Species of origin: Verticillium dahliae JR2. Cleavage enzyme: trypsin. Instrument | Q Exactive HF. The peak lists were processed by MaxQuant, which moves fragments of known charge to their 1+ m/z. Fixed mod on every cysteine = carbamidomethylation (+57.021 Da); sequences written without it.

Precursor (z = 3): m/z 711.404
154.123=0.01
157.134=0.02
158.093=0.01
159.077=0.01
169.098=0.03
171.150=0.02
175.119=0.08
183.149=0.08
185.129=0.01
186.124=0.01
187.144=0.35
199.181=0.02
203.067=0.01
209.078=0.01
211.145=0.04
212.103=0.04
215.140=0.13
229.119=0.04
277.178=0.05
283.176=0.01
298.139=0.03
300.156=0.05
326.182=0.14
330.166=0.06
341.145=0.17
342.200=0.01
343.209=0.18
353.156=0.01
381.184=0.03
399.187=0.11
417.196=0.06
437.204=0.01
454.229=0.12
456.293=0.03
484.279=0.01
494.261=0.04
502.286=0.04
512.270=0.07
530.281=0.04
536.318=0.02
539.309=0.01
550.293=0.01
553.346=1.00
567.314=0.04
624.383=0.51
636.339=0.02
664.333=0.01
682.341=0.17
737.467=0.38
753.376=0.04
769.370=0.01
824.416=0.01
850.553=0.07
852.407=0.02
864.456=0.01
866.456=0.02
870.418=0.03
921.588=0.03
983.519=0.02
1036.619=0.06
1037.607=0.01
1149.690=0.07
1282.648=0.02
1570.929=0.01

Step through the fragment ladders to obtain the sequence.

The precursor at m/z 711.404 with charge 3+ has a neutral mass of 2131.190 Da.

y fragments, read from the C-terminus, starting with one water and one proton (19.018):
y1 175.119: +156.101 = R
y3 343.209: +168.090 = a gap (could be A + P, in either order)
y4 456.293: +113.084 = L/I
y5 553.346: +97.053 = P
y6 624.383: +71.037 = A
y7 737.467: +113.084 = L/I
y8 850.553: +113.086 = L/I
y9 921.588: +71.035 = A
y10 1036.619: +115.031 = D
y11 1149.690: +113.071 = L/I
Step from the final y ion to the whole peptide (MH+): 982.51 = a stretch that the mass alone does not identify

Take a proton (1.007) as the start and read the b series from the N-terminus:
b2 215.140: +214.133 = a gap (could be L/I + T, in either order)
b3 330.166: +115.026 = D
b4 417.196: +87.030 = S
b5 530.281: +113.085 = L/I
b 870.418: +340.137 = a stretch that the mass alone does not identify
b 1282.648: +412.230 = a stretch that the mass alone does not identify

Between the cleavages of b 870.418 and y 1149.690, by the precursor mass: 113.10 = L/I

These steps get as far as [214.133]DSL[340.137]LLDALLAPL[168.090]R, leaving the gaps open. Leu and Ile weigh the same, so both are written L.

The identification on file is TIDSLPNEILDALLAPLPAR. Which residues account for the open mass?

TI accounts for the 214.133 gap (calc. 214.132).
PNE accounts for the 340.137 gap (calc. 340.138).
PA accounts for the 168.090 gap (calc. 168.090).
Its calculated mass is 2131.189 Da, and the precursor gives 2131.190.

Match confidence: high, 99%
Annotated peaks: 157.134 is int AL-CO; 158.093 is y1-NH3; 169.098 is int AP; 175.119 is y1; 183.149 is int LP-CO; 185.129 is int AL; 187.144 is a2; 203.067 is int DS; 211.145 is int LP; 212.103 is int PN; 215.140 is b2; 229.119 is int ID; 277.178 is y5(2+); 300.156 is int LDA; 326.182 is y3-NH3; 330.166 is b3; 341.145 is int PNE; 342.200 is int ILD; 343.209 is y3; 399.187 is b4-H2O; 417.196 is b4; 454.229 is int LPNE; 456.293 is y4; 502.286 is a5; 512.270 is b5-H2O; 530.281 is b5; 536.318 is y5-NH3; 553.346 is y5; 567.314 is int PNEIL; 624.383 is y6; 682.341 is int PNEILD; 737.467 is y7; 850.553 is y8; 852.407 is b8-H2O; 870.418 is b8; 921.588 is y9; 1036.619 is y10; 1149.690 is y11; 1282.648 is b12